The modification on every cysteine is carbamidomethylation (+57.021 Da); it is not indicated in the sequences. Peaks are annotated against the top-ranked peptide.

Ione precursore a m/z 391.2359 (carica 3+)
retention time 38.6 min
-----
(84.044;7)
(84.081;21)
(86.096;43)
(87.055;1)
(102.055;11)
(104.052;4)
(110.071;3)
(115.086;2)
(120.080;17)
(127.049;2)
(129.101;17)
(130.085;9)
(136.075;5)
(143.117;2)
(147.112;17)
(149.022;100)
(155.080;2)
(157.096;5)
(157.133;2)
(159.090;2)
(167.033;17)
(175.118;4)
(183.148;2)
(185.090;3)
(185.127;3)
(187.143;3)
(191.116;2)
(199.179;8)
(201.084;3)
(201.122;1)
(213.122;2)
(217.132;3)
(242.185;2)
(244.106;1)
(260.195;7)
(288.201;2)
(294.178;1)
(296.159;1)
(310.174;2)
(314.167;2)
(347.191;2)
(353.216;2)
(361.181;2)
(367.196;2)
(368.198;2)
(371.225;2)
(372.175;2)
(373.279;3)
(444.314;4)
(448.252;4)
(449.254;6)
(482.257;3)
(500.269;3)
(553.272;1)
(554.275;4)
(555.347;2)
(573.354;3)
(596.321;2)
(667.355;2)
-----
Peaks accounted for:
  84.044 Imm-E-H2O
  84.081 Imm-K-NH3
  86.096 Imm-L/I
  102.055 Imm-E
  129.101 y1-H2O
  130.085 y1-NH3
  147.112 y1
  187.143 y3++
  242.185 b2
  260.195 y2
  296.159 internal EAL-H2O
  314.167 internal EAL
  353.216 b3-H2O
  371.225 b3
  372.175 internal LEE
  373.279 y3
  444.314 y4
  482.257 b4-H2O
  500.269 b4
  555.347 y5-H2O
  573.354 y5
Peptide: KLEEVEALIK (prob. 99%)
Share of listed intensity explained: 41% | Backbone bonds with an ion: 8 of 9 | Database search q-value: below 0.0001 | Taxon: Phaeodactylum tricornutum | Residues whose order the peaks leave open: K1-L2

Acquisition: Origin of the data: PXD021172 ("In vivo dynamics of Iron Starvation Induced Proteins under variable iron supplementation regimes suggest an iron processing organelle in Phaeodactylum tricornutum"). Source organism: Phaeodactylum tricornutum. The sample: material: cells. Digestion enzyme: trypsin. Source instrument: Q Exactive Plus.